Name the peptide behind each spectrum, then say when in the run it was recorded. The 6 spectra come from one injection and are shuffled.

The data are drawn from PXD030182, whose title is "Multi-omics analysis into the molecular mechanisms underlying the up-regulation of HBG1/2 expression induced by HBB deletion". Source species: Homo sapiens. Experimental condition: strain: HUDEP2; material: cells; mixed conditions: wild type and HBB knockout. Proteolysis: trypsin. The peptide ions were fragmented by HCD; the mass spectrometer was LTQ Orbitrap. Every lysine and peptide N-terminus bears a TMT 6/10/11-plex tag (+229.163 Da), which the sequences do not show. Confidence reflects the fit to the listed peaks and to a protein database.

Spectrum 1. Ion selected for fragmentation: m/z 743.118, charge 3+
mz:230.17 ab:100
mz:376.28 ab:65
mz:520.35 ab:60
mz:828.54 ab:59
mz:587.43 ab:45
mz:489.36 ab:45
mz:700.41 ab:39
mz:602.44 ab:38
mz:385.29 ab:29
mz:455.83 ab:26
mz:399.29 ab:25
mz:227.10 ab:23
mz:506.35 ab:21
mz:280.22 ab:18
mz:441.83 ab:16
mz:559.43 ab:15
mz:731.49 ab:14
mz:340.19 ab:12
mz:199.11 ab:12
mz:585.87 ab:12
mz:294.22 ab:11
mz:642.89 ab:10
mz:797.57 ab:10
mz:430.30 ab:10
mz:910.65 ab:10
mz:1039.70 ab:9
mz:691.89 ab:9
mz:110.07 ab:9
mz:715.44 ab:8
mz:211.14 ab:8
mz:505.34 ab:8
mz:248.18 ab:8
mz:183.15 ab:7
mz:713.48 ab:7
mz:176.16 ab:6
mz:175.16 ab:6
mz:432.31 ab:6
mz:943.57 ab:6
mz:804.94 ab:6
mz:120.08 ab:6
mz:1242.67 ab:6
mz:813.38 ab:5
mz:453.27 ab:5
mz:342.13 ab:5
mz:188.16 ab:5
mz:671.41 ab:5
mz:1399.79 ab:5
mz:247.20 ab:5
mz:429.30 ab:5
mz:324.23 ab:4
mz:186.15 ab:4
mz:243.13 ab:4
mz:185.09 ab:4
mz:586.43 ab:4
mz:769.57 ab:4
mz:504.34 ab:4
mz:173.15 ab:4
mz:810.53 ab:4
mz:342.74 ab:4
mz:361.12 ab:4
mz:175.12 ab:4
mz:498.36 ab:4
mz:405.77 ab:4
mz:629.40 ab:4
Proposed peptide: KPLLEMNDPELLK - very high, 99%
Annotation:
internal-PL-CO 183.15
internal-PE-CO 199.11
internal-PL 211.14
internal-PE 227.10
intact tag 230.17
internal-LE 243.13
b1++ 294.22
internal-PLL 324.23
internal-PEL 340.19
internal-DPE 342.13
b2++ 342.74
internal-MND 361.12
y1 376.28
b3++ 399.29
y5-H2O++ 405.77
internal-PLLE 453.27
b4++ 455.83
y2 489.36
b5++ 520.35
a1 559.43
b6++ 585.87
b1 587.43
y3 602.44
b7++ 642.89
b8-NH3++ 691.89
b8++ 700.41
y4-H2O 713.48
y4 731.49
a3 769.57
b3 797.57
b10-NH3++ 804.94
y5-H2O 810.53
y5 828.54
b4 910.65
y6 943.57
b5 1039.70
b8 1399.79
Elution time: 98.9 minutes

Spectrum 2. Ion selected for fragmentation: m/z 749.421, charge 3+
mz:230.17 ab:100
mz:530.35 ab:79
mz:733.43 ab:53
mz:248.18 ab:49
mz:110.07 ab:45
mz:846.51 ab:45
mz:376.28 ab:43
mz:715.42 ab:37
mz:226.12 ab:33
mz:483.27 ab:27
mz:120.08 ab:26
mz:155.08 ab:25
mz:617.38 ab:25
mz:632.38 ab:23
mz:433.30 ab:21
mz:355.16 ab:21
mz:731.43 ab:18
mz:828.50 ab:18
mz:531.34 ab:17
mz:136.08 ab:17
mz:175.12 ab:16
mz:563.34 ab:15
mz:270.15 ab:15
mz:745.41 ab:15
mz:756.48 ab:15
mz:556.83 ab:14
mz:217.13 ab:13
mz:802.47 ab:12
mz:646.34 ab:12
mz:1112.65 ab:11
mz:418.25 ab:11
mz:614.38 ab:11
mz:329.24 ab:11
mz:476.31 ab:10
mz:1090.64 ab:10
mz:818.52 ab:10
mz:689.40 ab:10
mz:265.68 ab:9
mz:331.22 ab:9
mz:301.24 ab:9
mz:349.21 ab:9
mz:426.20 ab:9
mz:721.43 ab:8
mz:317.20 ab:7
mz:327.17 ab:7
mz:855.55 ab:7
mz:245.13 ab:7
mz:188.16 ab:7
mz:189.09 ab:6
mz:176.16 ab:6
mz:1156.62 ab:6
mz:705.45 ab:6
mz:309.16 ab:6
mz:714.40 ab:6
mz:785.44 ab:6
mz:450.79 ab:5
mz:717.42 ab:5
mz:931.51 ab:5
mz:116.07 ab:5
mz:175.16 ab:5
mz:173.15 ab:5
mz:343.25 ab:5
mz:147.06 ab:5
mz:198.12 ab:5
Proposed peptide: STLTTLPFPGAEANSPGK - very high, 99%
Annotation:
F immonium 120.08
internal-PG 155.08
internal-PF-CO 217.13
internal-PGA 226.12
intact tag 230.17
internal-PF 245.13
y3++ 265.68
b1 317.20
internal-PGAE 355.16
y1 376.28
b2 418.25
internal-PGAEA 426.20
y2 433.30
y3 530.35
b3 531.34
y4 617.38
b4 632.38
y5-NH3 714.40
b5-H2O 715.42
y5 731.43
b5 733.43
y6-NH3 785.44
a6 818.52
b6-H2O 828.50
b6 846.51
y7 931.51
b8 1090.64
y10 1156.62
Elution time: 96.6 minutes

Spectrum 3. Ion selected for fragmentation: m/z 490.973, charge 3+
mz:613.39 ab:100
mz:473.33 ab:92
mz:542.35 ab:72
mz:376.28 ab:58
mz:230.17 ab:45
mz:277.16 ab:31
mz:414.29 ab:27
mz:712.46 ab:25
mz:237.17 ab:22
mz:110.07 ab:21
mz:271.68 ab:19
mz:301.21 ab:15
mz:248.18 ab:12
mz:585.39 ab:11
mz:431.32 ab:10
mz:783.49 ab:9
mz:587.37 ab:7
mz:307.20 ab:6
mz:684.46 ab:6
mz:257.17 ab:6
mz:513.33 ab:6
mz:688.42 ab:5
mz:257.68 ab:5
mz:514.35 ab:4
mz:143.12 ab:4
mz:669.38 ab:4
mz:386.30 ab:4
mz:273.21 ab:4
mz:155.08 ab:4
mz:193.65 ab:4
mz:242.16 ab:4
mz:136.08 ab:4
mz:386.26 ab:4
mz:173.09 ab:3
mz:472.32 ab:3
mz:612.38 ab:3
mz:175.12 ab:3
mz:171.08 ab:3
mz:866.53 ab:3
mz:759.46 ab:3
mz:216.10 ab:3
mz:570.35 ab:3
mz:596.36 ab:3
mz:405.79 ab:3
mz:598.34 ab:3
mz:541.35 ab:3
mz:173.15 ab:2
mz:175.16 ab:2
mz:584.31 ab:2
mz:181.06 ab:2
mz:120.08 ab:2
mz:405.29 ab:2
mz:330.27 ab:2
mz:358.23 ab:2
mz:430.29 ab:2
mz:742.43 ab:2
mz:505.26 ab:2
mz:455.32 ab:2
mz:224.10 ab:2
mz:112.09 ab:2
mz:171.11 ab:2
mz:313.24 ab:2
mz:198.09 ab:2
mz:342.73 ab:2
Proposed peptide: AIQAVATNPK - very high, 99%
Annotation:
internal-AV-CO 143.12
internal-AT-H2O 155.08
internal-AV 171.11
internal-AT 173.09
internal-TN-H2O 198.09
internal-TN 216.10
intact tag 230.17
y2++ 237.17
a1 273.21
b1 301.21
y1 376.28
a2 386.30
b2 414.29
y2-H2O 455.32
y2 473.33
a3 514.35
b3 542.35
y3-NH3 570.35
a4 585.39
y3 587.37
b4-NH3 596.36
b4 613.39
a5 684.46
y4 688.42
b5 712.46
y5-NH3 742.43
y5 759.46
b6 783.49
b7-H2O 866.53
Elution time: 59.3 minutes

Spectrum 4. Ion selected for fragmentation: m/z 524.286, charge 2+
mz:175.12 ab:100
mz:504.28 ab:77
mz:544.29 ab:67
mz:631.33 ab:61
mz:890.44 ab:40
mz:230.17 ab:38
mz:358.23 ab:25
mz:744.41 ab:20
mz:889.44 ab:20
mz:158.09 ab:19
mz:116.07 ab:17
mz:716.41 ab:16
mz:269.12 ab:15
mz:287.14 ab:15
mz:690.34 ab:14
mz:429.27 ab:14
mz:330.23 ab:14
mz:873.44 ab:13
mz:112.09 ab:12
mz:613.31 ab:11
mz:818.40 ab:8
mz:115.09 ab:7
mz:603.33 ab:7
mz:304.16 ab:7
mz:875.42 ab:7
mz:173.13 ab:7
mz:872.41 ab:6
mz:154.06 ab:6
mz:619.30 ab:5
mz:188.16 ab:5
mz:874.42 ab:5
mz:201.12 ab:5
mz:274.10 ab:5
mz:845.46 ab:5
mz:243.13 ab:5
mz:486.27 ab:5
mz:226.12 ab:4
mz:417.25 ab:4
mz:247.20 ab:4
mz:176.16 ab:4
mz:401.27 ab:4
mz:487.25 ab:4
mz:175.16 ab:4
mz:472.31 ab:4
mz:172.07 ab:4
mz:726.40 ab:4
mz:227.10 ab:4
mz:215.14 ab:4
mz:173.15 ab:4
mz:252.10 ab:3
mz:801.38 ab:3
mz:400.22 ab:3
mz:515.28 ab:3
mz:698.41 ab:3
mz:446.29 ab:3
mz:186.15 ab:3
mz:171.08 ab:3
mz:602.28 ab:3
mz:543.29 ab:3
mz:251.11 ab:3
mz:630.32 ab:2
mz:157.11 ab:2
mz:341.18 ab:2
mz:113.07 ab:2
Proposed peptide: QADSLER - very high, 99%
Annotation:
R-NH3 immonium 112.09
y1-H2O 157.11
y1-NH3 158.09
internal-SL-CO 173.13
y1 175.12
internal-SL 201.12
internal-LE-CO 215.14
intact tag 230.17
internal-LE 243.13
internal-ADS 274.10
y2-NH3 287.14
y2 304.16
a1 330.23
b1 358.23
y3-NH3 400.22
a2 401.27
y3 417.25
b2 429.27
y4-H2O 486.27
y4-NH3 487.25
y4 504.28
precursor-H2O++ 515.28
b3 544.29
y5-NH3 602.28
a4 603.33
b4-H2O 613.31
y5 619.30
b4 631.33
y6 690.34
a5 716.41
b5-H2O 726.40
b5 744.41
Elution time: 23.6 minutes

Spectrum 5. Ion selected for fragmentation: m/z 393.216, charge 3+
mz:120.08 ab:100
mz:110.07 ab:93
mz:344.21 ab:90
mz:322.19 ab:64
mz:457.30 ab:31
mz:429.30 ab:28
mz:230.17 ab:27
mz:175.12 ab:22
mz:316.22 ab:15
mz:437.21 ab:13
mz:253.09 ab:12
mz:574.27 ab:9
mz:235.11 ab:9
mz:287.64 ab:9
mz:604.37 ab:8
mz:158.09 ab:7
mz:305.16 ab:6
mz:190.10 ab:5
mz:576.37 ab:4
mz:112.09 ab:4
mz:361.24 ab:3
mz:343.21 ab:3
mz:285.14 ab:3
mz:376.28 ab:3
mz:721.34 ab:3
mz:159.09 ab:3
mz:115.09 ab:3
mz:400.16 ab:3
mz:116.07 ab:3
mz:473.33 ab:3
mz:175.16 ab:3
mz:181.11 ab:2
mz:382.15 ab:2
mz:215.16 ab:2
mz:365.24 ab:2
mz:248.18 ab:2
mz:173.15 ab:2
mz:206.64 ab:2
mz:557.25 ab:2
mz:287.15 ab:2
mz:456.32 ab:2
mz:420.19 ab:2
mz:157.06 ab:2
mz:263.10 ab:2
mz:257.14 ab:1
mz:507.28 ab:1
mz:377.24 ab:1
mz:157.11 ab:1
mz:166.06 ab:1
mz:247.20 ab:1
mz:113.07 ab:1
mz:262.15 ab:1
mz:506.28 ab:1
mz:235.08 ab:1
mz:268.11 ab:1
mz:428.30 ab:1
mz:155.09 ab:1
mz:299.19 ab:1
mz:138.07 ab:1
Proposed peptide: NIFHDFR - very high, 99%
Annotation:
H immonium 110.07
R-NH3 immonium 112.09
F immonium 120.08
y1-H2O 157.11
y1-NH3 158.09
y1 175.12
intact tag 230.17
internal-DF-CO 235.11
internal-HD 253.09
internal-FH-CO 257.14
internal-DF 263.10
internal-FH 285.14
y4++ 287.64
y2-NH3 305.16
a1 316.22
y2 322.19
b1 344.21
internal-FHD 400.16
y3-NH3 420.19
a2 429.30
y3 437.21
b2 457.30
y4-NH3 557.25
y4 574.27
a3 576.37
b3 604.37
y5 721.34
Elution time: 64.4 minutes

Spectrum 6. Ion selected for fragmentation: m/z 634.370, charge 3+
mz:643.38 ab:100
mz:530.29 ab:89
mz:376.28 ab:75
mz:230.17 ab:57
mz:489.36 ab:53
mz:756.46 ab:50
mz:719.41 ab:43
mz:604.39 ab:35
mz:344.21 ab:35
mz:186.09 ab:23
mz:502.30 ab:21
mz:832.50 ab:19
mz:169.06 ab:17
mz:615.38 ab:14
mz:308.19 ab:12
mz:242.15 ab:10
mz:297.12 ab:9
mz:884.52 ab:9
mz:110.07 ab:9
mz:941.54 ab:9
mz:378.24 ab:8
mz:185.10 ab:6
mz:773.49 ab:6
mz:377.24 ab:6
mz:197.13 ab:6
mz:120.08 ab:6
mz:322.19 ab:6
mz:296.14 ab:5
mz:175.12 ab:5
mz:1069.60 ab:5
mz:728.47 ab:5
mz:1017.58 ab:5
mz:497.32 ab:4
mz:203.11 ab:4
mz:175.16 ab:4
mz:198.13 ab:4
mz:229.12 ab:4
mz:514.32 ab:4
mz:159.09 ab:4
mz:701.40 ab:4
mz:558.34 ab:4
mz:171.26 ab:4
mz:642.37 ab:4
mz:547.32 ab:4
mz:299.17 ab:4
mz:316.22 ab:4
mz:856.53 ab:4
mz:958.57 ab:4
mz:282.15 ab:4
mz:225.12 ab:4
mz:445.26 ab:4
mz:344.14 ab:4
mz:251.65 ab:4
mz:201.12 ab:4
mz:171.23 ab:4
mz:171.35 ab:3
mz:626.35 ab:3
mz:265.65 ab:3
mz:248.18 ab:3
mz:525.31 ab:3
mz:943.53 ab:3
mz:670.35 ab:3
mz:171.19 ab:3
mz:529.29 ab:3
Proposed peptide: NWLLQGQLDDIK - very high, 99%
Annotation:
W immonium 159.09
internal-QG 186.09
internal-LD-CO 201.12
internal-LD 229.12
intact tag 230.17
internal-LQ 242.15
internal-LQG 299.17
a1 316.22
internal-LDD 344.14
b1 344.21
y1 376.28
y2 489.36
a2 502.30
b2 530.29
y3 604.39
a3 615.38
b3-NH3 626.35
b3 643.38
y4-H2O 701.40
y4 719.41
a4 728.47
b4 756.46
y5 832.50
a5 856.53
b5 884.52
b6 941.54
y6-NH3 943.53
y7 1017.58
b7 1069.60
Elution time: 107.3 minutes